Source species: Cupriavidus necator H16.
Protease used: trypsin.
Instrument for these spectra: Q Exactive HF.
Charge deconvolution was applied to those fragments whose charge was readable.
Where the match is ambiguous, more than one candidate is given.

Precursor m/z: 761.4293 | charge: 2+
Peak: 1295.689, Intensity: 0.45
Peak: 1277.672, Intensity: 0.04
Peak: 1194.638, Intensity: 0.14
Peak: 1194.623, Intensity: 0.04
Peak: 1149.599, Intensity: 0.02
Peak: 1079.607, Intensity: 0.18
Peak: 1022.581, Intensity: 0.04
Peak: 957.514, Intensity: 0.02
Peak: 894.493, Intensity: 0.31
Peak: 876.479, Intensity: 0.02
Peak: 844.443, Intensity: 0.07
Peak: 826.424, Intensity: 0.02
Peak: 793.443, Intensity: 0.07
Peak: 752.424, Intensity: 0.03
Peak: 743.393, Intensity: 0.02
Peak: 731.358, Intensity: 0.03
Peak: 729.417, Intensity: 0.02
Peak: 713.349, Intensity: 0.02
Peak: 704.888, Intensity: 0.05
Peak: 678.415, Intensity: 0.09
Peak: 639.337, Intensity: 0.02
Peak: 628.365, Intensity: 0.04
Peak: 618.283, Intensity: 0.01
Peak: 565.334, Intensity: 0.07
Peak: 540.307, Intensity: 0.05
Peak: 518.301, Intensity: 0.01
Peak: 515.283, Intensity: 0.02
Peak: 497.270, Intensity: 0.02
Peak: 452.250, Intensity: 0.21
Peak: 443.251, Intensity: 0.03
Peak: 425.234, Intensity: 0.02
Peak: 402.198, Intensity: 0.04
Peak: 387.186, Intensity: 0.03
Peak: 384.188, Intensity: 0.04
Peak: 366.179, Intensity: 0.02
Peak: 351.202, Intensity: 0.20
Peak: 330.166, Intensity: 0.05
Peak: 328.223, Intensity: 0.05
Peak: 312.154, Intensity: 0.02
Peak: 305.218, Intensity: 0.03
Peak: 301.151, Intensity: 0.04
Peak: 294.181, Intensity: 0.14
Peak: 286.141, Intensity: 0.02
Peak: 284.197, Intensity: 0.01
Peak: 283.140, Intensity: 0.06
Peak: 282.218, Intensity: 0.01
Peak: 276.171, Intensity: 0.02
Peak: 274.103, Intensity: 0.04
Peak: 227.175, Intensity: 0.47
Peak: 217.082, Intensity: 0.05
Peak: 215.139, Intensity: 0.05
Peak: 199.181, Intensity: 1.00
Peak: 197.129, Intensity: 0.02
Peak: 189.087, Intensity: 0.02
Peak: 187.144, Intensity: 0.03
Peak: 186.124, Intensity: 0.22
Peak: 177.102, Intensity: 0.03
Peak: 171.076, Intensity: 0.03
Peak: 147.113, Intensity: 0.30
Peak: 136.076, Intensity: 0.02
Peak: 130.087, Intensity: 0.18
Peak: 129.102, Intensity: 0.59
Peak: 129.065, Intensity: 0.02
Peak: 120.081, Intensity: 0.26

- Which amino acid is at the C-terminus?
  K (lysine).

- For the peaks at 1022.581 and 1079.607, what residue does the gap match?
  Measured gap 57.026 versus residue mass 57.021: a match to glycine (G).

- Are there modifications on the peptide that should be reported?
  No modifications to list.

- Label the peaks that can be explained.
  147.113 [y1], 294.181 [y2], 351.202 [y3], 452.250 [y4], 565.334 [y5], 678.415 [y6], 793.443 [y7], 894.493 [y8], 1022.581 [y9], 1079.607 [y10], 540.307 [y10++], 1194.638 [y11], 1295.689 [y12], 704.888 [y13++], 227.175 [b2], 328.223 [b3], 443.251 [b4], 628.365 [b6], 729.417 [b7], 844.443 [b8], 957.514 [b9], 129.102 [y1-H2O], 130.087 [y1-NH3], 276.171 [y2-H2O], 876.479 [y8-H2O], 1277.672 [y12-H2O], 639.337 [y12-H2O++], 425.234 [b4-H2O], 826.424 [b8-H2O], 199.181 [a2], 752.424 [p-H2O++], 186.124 [int GK], 187.144 [int LT-CO], 189.087 [int TD-CO], 197.129 [int LT-H2O], 215.139 [int LT], 217.082 [int TD], 274.103 [int TDG], 301.151 [int DGK], 312.154 [int LTD-H2O], 330.166 [int LTD], 387.186 [int LTDG], 402.198 [int TDGK], 120.081 [Imm-F]

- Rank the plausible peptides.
  LLTDGKTDLLTGFK - 99%

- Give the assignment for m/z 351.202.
  At m/z 351.202 the ion is y3, which denotes the last 3 residues (GFK), charge 1+.

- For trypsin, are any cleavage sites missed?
  Cleavage did not occur after K6; the total is 1.